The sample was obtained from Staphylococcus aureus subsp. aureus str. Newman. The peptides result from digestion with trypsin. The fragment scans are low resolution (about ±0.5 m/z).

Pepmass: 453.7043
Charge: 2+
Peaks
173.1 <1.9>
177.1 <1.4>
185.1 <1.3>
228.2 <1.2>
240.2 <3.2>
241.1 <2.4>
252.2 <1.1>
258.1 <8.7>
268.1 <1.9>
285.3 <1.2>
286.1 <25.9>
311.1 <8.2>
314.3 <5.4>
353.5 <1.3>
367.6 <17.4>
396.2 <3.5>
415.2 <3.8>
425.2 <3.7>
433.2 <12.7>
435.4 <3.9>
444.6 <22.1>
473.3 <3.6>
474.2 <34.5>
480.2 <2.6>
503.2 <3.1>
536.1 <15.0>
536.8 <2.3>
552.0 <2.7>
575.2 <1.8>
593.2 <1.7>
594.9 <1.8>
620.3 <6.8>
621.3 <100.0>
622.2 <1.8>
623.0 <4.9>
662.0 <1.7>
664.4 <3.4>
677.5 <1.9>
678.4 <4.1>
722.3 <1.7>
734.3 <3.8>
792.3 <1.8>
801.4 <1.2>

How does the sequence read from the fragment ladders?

For precursor m/z 453.7043 and charge 2+: neutral mass 905.394 Da.

Reading the y ions from the C-terminus, with water plus a proton (19.018) as the start:
y? 314.3: +295.3 = a gap, not read here
y? 474.2: +159.9 = C(+57.02)
y? 621.3: +147.1 = F
y? 734.3: +113.0 = L/I
The whole peptide (MH+) lies 172.1 above the last y ion, matching a mass that would fit A + T, or D + G

Start at 1.007 (a proton) and follow the b series from the N-terminus:
b? 286.1: +285.1 = a mass that would fit E + R, or V + W
b? 433.2: +147.1 = F
b? 593.2: +160.0 = C(+57.02)
b? 722.3: +129.1 = E
MH+ minus water minus the last b ion: 166.1 = a gap, not read here

Partial sequence: (172.1 Da)LFC(+57.02)E(166.1 Da). Leu and Ile weigh the same, so both are written L.

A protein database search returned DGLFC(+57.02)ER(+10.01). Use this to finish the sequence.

- DG: calculated 172.048, observed 172.1
- R(+10.01): calculated 166.109, observed 166.1
Peptide mass: 905.394 Da (calculated).

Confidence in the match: firm
Peak annotations:
a3 258.1
b3 286.1
y4(2+) 311.1
y2 314.3
y5(2+) 367.6
y6(2+) 396.2
b4-H2O 415.2
b4 433.2
parent-H2O(2+) 444.6
y3 474.2
b5 593.2
y4 621.3
y4+i 622.2
b6 722.3
y5 734.3